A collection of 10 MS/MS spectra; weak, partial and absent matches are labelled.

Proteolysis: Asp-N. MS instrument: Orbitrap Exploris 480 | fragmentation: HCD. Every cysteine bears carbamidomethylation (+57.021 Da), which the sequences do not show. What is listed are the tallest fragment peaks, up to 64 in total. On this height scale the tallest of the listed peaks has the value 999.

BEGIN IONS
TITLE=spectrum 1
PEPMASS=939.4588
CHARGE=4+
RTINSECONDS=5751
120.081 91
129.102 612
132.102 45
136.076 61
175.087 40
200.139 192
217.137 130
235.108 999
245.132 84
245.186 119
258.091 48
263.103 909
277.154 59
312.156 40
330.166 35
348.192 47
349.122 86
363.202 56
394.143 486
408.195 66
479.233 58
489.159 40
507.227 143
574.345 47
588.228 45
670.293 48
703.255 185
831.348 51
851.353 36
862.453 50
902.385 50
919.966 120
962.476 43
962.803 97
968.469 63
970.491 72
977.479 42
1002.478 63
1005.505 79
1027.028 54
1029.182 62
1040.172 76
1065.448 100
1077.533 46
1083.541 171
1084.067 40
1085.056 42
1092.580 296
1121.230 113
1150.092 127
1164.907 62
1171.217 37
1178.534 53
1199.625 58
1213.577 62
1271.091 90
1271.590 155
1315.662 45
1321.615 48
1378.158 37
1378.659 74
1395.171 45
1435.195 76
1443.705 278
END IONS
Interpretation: DFMLYAKPCCAVDPIENEEDRKKAVSNIN[+0.9840]TLL
Conf.: moderate, 65%
Alternatives: DFMLYAKPCCAVDPIENEEDRKKAVSN[+0.9840]INTLL (very weak, 10%); DFMLYAKPCCAVDPIEN[+0.9840]EEDRKKAVSNINTLL (very weak, 10%)
These differ only in where the modification sits.
Measured neutral mass: 3753.806 Da
Peak annotations, assuming the first:
235.108  a2
263.103  b2
394.143  b3
1092.580  y19^2+
1443.705  y25^2+
200.139  internal-AK
703.255  internal-PCCAVD
1083.541  y28^3+
507.227  b4
217.137  internal-ML-CO
1150.092  y20^2+
245.186  y2
1121.230  y29^3+
962.803  y25^3+
120.081  imm. F
245.132  internal-ML
1005.505  y26^3+
1435.195  y25-NH3^2+
408.195  internal-MLY
1164.907  y30^3+
1029.182  y27^3+
136.076  imm. Y
277.154  internal-LY
1199.625  y21^2+
479.233  a4
363.202  internal-YAK
670.293  b5
258.091  internal-PC
574.345  y5
348.192  internal-LYA
132.102  y1
588.228  internal-PCCAV
1395.171  y24^2+
312.156  internal-VDP
489.159  internal-PCCA
1084.067  y19-NH3^2+
330.166  internal-IN[+0.9840]T

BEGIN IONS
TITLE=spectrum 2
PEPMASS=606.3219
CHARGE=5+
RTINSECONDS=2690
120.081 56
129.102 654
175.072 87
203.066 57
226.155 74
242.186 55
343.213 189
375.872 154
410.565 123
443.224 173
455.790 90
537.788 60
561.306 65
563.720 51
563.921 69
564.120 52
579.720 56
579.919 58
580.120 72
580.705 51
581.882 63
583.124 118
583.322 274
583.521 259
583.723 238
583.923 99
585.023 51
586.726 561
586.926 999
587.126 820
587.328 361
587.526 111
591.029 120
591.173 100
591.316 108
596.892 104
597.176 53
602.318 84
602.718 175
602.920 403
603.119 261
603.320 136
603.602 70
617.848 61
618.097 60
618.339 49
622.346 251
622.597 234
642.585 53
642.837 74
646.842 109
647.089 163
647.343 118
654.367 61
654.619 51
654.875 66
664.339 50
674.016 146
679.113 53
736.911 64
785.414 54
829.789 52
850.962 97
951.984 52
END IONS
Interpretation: no confident match
Measured neutral mass: 3026.573 Da

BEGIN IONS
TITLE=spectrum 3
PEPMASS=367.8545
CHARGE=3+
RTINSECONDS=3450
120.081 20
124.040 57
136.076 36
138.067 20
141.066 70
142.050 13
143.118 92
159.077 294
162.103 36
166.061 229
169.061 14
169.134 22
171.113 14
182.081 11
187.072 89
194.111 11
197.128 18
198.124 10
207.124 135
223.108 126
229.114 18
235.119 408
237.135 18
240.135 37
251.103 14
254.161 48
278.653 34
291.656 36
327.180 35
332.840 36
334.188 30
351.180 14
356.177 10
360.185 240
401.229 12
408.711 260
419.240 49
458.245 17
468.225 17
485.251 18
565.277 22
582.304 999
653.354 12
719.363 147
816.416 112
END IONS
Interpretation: DAVPHPRFY
Conf.: very strong, 99%
Alternatives: none in contention
Chemical formula: C52H72N14O13
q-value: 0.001
Measured neutral mass: 1100.542 Da
Order not shown by the fragments: D1-A2, R7-F8
Peak annotations:
582.304  y4
235.119  internal-PH
159.077  a2
408.711  y6^2+
360.185  y5^2+
719.363  y5
207.124  internal-PH-CO
816.416  y6
143.118  internal-AV-CO
187.072  b2
254.161  internal-PR
291.656  y4^2+
136.076  imm. Y
334.188  internal-VPH
565.277  y4-NH3
169.134  internal-VP-CO
120.081  imm. F
485.251  y3
197.128  internal-VP
468.225  y3-NH3
458.245  y7^2+
169.061  b2-H2O
171.113  internal-AV
401.229  internal-PRF
182.081  y1

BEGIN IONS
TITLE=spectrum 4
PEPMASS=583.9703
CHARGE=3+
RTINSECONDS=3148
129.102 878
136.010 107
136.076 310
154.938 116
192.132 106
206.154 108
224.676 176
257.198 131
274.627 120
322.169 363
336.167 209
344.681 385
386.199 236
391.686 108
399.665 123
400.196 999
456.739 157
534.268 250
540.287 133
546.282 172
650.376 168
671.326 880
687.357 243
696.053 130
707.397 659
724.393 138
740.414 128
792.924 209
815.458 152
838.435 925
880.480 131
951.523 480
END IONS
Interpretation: DRVYHQLMGHRPQL
Conf.: strong, 90%
Alternatives: none in contention
Chemical formula: C76H120N26O20S
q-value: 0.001
Measured neutral mass: 1748.889 Da
Order not shown by the fragments: D1-Y4, H10-L14
Peak annotations:
400.196  b6^2+
838.435  y7
671.326  b5
707.397  y6
951.523  y8
136.076  imm. Y
534.268  b4
336.167  b5^2+
650.376  y5
456.739  b7^2+
540.287  y9^2+
391.686  b6-NH3^2+

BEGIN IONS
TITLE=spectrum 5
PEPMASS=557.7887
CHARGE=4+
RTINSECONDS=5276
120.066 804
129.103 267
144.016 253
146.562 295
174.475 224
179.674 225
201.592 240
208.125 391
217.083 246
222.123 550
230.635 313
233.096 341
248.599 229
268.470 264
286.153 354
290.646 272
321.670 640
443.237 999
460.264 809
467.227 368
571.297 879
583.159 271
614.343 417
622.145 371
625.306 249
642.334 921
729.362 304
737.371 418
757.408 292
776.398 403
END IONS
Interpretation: SRAQQALSELHTVEKAVEMT
Conf.: strong, 90%
Alternatives: none in contention
Chemical formula: C93H158N28O33S
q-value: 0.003
Measured neutral mass: 2227.126 Da
Order not shown by the fragments: S1-Q4, S8-M19
Peak annotations:
443.237  b4
642.334  b6
571.297  b5
120.066  y1
321.670  b6^2+
222.123  b4^2+
737.371  y13^2+
614.343  a6
467.227  internal-SELH
286.153  b5^2+
233.096  y2-H2O
625.306  b6-NH3
217.083  internal-SE

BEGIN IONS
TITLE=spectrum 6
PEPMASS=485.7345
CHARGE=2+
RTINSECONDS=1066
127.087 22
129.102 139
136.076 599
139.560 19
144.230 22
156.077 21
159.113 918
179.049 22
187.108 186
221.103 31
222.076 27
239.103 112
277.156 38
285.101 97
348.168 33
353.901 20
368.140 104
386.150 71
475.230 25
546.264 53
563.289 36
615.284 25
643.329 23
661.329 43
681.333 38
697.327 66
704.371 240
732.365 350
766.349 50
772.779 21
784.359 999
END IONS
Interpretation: SVSGRSSAYG
Conf.: strong, 90%
Alternatives: none in contention
Chemical formula: C39H63N13O16
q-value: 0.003
Measured neutral mass: 969.454 Da
Order not shown by the fragments: S1-V2, G4-S7, Y9-G10
Peak annotations:
784.359  y8
159.113  a2
136.076  imm. Y
732.365  b8
704.371  a8
187.108  b2
239.103  y2
697.327  y7
766.349  y8-H2O
661.329  b7

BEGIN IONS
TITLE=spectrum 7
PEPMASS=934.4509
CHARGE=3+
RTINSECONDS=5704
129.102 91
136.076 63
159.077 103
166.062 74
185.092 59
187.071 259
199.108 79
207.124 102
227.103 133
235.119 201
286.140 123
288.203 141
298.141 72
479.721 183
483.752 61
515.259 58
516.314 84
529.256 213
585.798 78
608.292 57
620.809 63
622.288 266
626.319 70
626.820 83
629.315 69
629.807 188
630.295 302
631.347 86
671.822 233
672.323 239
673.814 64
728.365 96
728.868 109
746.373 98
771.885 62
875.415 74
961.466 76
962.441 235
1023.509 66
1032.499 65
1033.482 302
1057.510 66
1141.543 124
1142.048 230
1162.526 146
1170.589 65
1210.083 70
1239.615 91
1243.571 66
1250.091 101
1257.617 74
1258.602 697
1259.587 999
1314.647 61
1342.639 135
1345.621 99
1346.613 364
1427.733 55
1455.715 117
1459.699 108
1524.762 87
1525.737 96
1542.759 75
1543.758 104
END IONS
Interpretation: DAVPHPRFYCVLSPEASEDDLN[+0.9840]RL
Conf.: strong, 90%
Alternatives: none in contention
Chemical formula: C122H185N33O41S
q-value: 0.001
Measured neutral mass: 2800.331 Da
Order not shown by the fragments: D1-A2, P6-C10, L21-N22, R23-L24
Peak annotations:
1259.587  y11
1258.602  y21^2+
1346.613  y12
630.295  y11^2+
1033.482  y9
622.288  b10^2+
187.071  b2
672.323  b11^2+ iso1
962.441  y8
671.822  b11^2+
1142.048  y19^2+ iso1
235.119  internal-PH
1162.526  y10
288.203  y2
1342.639  b11
227.103  internal-PE
1141.543  y19^2+
286.140  b3
1455.715  b12
728.868  b12^2+ iso1
1459.699  y13
1543.758  b13 iso1
159.077  a2
207.124  internal-PH-CO
1250.091  y21-NH3^2+
746.373  y6
728.365  b12^2+
1525.737  b13-NH3
1524.762  b13-H2O
631.347  y5
516.314  y4
199.108  internal-PE-CO
1542.759  b13
875.415  y7
298.141  internal-PEA
1210.083  y20^2+
1243.571  b10
673.814  y12^2+
136.076  imm. Y
771.885  b13^2+
1314.647  a11
185.092  internal-SP
1427.733  a12

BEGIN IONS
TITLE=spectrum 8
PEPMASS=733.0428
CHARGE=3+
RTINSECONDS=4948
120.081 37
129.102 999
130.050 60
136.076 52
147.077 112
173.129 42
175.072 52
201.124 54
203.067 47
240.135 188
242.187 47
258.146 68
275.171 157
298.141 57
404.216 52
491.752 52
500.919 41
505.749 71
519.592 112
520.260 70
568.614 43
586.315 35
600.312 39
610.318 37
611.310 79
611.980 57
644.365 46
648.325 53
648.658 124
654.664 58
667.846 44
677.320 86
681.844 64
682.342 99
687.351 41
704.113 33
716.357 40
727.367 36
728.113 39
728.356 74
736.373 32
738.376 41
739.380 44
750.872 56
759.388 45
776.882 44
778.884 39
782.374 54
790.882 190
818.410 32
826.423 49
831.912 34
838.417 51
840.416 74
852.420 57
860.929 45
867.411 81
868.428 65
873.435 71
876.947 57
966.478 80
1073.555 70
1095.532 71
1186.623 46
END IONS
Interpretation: DSLKSLN[+0.9840]NHLDDLNVLEKQ at M+1
Conf.: moderate, 80%
Alternatives: DSLKSLNN[+0.9840]HLDDLNVLEKQ at M+1 (very weak, 5%)
Measured neutral mass: 2196.107 Da (M+1 peak)
Peak annotations, assuming the first:
790.882  b14^2+
275.171  y2
147.077  y1
677.320  b12^2+
840.416  b15^2+
873.435  b8
505.749  b9^2+
1073.555  y9
258.146  y2-NH3
868.428  y15-NH3^2+
130.050  y1-NH3
298.141  b3-H2O
876.947  y15^2+
782.374  b14-NH3^2+
175.072  a2
404.216  y3
203.067  b2
1186.623  y10
644.365  b6
759.388  b7
776.882  y13^2+
831.912  b15-NH3^2+

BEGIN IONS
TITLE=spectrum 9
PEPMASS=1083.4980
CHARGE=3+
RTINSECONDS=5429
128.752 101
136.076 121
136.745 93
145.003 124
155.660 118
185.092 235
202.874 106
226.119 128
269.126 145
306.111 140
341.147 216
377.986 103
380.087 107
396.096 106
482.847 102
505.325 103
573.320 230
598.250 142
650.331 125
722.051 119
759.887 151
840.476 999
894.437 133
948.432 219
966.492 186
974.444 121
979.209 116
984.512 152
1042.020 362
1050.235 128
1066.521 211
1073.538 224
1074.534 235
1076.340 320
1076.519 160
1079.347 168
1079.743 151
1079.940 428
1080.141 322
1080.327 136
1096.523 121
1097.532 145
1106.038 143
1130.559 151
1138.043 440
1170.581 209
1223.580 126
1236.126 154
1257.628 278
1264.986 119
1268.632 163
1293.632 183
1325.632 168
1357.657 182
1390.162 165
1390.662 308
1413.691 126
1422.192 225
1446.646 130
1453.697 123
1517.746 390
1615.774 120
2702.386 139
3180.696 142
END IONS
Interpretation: DPQQEDFLQGRM[+15.9949]PGN[+0.9840]PYSSNEPGIGPLMR at M+1
Conf.: moderate, 75%
Alternatives: DPQQEDFLQ[+0.9840]GRM[+15.9949]PGNPYSSNEPGIGPLMR at M+1 (very weak, 15%)
Measured neutral mass: 3247.472 Da (M+1 peak)
Peak annotations, assuming the first:
840.476  y8
1138.043  y21^2+
1517.746  y14
1390.662  y25^2+ iso1
1257.628  y12
185.092  a2
573.320  y5
341.147  b3
1066.521  y10-NH3
1170.581  y11
1293.632  y24-CH4SO^2+
1325.632  y24^2+
1390.162  y25^2+
1106.038  y21-CH4SO^2+
598.250  b5
136.076  imm. Y
1615.774  y15-NH3

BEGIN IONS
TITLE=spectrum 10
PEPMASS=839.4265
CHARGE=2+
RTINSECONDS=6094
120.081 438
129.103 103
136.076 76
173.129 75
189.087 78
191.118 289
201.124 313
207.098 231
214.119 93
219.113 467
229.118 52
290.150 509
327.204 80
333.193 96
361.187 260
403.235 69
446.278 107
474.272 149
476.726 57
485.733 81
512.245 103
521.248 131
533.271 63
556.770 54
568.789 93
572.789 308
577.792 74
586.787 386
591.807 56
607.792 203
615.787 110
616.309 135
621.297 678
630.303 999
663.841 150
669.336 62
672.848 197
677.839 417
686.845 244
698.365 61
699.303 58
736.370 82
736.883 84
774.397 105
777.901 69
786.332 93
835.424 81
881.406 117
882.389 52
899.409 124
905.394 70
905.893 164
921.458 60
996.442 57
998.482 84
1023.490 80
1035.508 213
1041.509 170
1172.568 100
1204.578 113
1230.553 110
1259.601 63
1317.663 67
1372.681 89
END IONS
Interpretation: FAAALYHFNHSLVTS
Conf.: very strong, 99%
Alternatives: none in contention
Chemical formula: C79H112N20O21
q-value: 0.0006
Measured neutral mass: 1676.838 Da
Order not shown by the fragments: F1-A2, T14-S15
Peak annotations:
630.303  b11^2+
621.297  b11-H2O^2+
290.150  b3
219.113  b2
120.081  imm. F
677.839  b12-H2O^2+
586.787  b10^2+
201.124  internal-SL
191.118  a2
361.187  b4
686.845  b12^2+
207.098  y2
1035.508  b9
1041.509  y9
474.272  b5
1204.578  y10
446.278  a5
774.397  b7
1172.568  b10
333.193  a4
214.119  internal-AAA
1372.681  b12
327.204  internal-AAAL
189.087  y2-H2O
136.076  imm. Y
173.129  internal-SL-CO
777.901  b14-H2O^2+
1317.663  y11
1259.601  b11
921.458  b8